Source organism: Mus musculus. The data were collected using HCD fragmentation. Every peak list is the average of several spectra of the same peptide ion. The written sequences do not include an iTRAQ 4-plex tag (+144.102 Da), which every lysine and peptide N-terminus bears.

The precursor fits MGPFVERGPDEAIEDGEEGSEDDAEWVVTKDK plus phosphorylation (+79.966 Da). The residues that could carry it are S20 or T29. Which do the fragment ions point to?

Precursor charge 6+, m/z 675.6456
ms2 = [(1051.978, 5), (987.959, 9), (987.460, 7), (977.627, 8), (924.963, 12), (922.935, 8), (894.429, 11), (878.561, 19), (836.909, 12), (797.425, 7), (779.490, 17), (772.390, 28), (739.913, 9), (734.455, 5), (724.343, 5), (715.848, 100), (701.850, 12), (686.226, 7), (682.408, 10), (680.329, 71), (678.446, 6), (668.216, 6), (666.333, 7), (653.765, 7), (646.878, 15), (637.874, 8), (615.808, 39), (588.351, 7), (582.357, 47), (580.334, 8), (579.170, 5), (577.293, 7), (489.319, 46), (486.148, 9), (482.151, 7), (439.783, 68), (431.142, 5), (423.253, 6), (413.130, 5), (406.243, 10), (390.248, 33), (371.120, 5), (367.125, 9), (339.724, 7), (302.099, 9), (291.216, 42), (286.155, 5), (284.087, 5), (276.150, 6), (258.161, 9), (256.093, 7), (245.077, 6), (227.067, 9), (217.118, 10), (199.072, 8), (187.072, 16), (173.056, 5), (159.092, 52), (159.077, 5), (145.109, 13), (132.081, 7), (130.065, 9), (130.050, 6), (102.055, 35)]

Localized to S20: MGPFVERGPDEAIEDGEEGS(ph)EDDAEWVVTKDK. The signal assigned to y(5)++ at 439.783, y(6)++ at 489.319 and y(7)++ at 582.357 is compatible with S20 and not with T29.

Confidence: 99%
Matched peaks: Imm-E (102.055) | tag ion (145.109) | internal-GE-CO (159.077) | Imm-W (159.092) | internal-DG (173.056) | internal-GE (187.072) | internal-DE-H2O (227.067) | internal-DE (245.077) | internal-ER-CO (258.161) | b(1) (276.150) | internal-EDG-H2O (284.087) | internal-ER (286.155) | y(1) (291.216) | internal-EDG (302.099) | y(3)++ (339.724) | y(4)++ (390.248) | y(2) (406.243) | internal-EDGE (431.142) | y(5)++ (439.783) | y(6)++ (489.319) | b(4) (577.293) | y(7)++ (582.357) | internal-VTKD (588.351) | b(10)++ (615.808) | y(8)-H2O++ (637.874) | y(8)++ (646.878) | y(3) (678.446) | b(11)++ (680.329) | b(12)++ (715.848) | y(10)++ (739.913) | b(13)++ (772.390) | y(4) (779.490) | y(11)++ (797.425) | b(14)++ (836.909) | y(5) (878.561) | b(15)++ (894.429) | b(16)++ (922.935) | y(14)-H3PO4++ (924.963) | y(6) (977.627) | b(17)++ (987.460) | b(17)++ iso1 (987.959) | b(18)++ (1051.978)